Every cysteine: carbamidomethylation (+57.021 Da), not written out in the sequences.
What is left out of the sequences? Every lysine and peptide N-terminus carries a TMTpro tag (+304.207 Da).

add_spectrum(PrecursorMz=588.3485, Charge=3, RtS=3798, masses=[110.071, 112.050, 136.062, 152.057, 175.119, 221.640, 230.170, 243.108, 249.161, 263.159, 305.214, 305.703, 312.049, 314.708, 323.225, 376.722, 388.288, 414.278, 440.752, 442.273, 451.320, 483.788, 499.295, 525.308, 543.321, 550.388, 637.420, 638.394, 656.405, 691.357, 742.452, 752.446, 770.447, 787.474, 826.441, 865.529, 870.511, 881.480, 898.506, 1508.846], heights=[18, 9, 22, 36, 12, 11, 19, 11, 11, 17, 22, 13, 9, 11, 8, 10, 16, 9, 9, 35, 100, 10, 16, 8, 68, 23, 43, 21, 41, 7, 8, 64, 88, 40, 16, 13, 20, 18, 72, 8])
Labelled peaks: 110.071 [Imm-H] | 221.640 [b1++] | 243.108 [internal-NQ] | 263.159 [b2-H2O++] | 305.214 [tag ion] | 414.278 [a1] | 440.752 [b5-H2O++] | 442.273 [b1] | 451.320 [y1] | 525.308 [b2-H2O] | 543.321 [b2] | 550.388 [y2] | 637.420 [y3] | 638.394 [b3-H2O] | 656.405 [b3] | 742.452 [a4] | 752.446 [y4] | 770.447 [b4] | 865.529 [y5] | 870.511 [a5] | 881.480 [b5-NH3] | 898.506 [b5]
Assignment: HTLNQIDSVK - 99%
Precursor error: +0.1 ppm | Intensity explained: 73% | From protein: Alpha-2-HS-glycoprotein (AHSG, P12763) | Residues: 58-67 | Neutral mass: 1762.024 Da

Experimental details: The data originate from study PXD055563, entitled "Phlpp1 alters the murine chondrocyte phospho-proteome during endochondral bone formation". The material is from Mus musculus. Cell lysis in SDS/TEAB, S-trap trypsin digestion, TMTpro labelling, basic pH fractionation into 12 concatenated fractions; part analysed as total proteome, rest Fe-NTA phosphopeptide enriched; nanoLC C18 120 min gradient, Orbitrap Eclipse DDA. Conditions of this sample: material: chondrocytes; extract: phosphopeptide enriched (Fe-NTA); fraction: 06. Digestion protease: trypsin.